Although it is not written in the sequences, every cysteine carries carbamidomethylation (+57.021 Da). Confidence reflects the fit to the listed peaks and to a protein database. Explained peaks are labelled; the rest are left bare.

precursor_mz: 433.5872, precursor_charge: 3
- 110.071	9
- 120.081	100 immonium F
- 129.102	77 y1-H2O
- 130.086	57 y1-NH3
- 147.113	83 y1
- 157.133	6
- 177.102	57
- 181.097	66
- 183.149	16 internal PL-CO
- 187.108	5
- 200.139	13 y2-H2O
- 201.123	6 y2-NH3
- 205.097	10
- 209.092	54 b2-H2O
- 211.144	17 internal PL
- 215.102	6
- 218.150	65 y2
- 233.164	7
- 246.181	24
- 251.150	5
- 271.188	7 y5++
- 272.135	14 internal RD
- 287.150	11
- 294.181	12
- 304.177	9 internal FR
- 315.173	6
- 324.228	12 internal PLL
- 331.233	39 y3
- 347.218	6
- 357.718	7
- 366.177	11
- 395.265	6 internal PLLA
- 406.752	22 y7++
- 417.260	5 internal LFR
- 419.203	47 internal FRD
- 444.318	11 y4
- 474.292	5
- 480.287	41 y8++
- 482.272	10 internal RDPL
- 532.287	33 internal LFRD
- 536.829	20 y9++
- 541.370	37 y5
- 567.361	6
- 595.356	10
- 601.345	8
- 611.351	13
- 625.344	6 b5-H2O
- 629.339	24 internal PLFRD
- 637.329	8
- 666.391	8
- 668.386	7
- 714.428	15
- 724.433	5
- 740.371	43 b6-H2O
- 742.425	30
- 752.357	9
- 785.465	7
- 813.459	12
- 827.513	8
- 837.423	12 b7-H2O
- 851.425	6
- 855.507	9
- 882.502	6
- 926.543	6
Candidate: EPLFRDPLLAK (0.99)
PTMs: none; Molecular formula: C61H99N15O16; Mass error: +0.3 ppm; Organism: Dicentrarchus labrax

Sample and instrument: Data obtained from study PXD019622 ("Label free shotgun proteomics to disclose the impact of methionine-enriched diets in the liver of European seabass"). Taxon: Dicentrarchus labrax. Conditions of this sample: material: liver; time: 85 days of feeding. The digesting enzyme was trypsin. Spectra were acquired on Q Exactive.